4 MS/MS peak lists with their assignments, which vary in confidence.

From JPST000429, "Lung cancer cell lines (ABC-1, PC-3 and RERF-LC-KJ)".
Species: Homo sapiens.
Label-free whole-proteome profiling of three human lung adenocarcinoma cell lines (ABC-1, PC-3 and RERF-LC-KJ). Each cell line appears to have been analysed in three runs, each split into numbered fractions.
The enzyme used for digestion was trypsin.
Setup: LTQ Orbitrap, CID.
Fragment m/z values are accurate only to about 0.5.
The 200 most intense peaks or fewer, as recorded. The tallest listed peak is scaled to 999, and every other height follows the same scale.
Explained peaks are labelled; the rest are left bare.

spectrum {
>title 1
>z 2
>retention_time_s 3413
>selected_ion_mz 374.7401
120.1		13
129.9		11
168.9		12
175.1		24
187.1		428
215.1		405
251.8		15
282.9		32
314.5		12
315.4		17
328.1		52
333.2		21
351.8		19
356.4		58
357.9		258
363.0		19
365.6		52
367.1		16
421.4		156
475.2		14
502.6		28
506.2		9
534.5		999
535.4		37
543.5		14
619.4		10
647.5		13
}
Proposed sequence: no confident match

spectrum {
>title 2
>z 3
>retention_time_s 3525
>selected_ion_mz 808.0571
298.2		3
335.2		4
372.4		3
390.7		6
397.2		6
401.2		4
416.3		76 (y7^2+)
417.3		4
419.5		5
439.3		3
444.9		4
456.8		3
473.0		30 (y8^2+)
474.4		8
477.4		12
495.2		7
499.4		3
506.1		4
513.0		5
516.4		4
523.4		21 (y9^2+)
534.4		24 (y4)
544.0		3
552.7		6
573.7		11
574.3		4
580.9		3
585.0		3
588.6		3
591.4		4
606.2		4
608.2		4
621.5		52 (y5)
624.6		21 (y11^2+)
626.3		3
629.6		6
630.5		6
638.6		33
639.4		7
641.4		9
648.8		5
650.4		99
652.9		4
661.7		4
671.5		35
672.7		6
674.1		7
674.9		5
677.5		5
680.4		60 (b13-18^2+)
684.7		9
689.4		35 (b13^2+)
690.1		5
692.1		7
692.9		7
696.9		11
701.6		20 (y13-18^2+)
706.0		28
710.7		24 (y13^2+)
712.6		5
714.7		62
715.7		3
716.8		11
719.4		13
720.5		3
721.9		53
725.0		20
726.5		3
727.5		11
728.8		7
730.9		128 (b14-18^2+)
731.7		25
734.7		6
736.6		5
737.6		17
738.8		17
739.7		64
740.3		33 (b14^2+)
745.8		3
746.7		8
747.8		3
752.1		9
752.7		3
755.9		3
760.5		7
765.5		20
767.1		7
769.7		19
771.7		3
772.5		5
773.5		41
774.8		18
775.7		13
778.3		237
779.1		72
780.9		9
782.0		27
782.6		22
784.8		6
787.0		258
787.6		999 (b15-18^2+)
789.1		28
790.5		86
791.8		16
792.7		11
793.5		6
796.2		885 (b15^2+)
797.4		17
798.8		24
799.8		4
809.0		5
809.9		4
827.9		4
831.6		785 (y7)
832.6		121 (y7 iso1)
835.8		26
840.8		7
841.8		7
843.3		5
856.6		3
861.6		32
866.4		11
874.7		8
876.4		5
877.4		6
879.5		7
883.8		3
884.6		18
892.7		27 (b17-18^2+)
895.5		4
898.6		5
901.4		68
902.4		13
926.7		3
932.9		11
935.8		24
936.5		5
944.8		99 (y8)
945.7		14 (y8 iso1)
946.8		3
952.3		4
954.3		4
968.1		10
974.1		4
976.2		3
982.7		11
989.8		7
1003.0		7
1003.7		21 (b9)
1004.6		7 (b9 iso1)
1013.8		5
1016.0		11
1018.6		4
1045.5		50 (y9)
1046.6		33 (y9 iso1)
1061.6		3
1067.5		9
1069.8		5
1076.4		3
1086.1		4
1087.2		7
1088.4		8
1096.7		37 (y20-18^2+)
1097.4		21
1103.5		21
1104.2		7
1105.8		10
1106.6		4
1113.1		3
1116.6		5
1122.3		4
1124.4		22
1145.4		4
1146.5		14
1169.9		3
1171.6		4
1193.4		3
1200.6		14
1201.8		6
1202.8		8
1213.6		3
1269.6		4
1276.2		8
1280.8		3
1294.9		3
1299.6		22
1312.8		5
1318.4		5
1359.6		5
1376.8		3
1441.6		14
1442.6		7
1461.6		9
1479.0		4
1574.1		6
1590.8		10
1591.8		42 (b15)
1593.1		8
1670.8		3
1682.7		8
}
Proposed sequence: VINAAHSFYN(+0.98)GTTTLPISDEDR - 85%

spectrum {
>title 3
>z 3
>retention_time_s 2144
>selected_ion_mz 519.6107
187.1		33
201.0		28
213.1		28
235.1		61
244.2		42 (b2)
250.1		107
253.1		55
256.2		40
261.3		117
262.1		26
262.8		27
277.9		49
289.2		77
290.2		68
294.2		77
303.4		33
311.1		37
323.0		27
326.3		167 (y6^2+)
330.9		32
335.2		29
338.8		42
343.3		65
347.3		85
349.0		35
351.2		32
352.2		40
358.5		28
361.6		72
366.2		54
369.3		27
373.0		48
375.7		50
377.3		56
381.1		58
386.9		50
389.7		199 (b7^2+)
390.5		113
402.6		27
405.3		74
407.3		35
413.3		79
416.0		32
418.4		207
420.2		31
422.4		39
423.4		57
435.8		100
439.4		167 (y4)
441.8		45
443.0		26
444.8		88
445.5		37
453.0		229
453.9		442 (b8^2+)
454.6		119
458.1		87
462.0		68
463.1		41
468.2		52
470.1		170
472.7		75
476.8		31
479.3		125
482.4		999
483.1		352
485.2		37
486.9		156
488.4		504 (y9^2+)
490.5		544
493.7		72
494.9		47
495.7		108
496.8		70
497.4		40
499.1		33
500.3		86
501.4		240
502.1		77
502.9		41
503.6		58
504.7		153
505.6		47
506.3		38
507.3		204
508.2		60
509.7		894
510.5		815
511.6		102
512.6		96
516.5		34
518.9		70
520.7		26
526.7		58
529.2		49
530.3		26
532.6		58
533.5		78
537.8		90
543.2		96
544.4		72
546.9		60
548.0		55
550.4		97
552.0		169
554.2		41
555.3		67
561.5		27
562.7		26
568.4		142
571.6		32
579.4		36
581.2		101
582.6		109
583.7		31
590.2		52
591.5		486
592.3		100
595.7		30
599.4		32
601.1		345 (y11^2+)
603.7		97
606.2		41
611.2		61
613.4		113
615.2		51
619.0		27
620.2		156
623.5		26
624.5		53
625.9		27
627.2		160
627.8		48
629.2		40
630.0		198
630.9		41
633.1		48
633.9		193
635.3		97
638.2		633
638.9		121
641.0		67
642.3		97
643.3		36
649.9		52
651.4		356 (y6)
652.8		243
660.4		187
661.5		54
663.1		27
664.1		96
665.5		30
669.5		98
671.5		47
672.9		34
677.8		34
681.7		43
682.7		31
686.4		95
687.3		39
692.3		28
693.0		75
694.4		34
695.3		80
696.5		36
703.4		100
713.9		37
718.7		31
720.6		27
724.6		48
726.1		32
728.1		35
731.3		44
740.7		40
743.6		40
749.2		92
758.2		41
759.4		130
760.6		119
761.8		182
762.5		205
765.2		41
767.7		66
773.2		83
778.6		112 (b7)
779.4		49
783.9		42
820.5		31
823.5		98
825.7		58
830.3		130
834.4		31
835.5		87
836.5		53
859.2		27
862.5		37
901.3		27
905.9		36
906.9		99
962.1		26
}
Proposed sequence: DKLPQPVQPDPVSH - 95%

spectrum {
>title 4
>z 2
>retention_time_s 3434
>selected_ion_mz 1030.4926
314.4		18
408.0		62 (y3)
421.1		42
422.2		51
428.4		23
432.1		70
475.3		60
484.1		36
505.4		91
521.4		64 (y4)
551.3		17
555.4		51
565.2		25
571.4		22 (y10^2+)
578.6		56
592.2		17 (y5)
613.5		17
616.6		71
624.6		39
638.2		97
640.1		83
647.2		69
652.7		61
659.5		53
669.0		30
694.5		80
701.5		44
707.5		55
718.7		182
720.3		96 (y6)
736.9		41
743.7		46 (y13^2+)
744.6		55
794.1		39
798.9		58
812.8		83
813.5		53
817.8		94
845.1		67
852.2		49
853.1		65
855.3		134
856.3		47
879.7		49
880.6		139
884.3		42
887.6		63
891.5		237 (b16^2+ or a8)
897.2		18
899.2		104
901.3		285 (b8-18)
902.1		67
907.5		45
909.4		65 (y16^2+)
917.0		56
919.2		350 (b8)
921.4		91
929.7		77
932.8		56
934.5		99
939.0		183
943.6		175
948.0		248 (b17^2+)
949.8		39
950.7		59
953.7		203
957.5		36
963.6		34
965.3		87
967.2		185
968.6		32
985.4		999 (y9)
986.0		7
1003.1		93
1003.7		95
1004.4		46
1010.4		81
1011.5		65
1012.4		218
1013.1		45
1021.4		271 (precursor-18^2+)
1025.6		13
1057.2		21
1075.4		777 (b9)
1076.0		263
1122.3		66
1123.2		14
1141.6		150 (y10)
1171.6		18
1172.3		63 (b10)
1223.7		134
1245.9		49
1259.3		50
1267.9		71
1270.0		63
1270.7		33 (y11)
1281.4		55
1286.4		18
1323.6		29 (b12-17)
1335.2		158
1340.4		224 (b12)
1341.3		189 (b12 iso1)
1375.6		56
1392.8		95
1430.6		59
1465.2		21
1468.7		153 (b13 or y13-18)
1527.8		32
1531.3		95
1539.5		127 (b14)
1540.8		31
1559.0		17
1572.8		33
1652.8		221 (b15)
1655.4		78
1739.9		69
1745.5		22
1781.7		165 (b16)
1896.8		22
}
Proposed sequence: EIEMASEERPPAQALEIM(+15.99) - 99%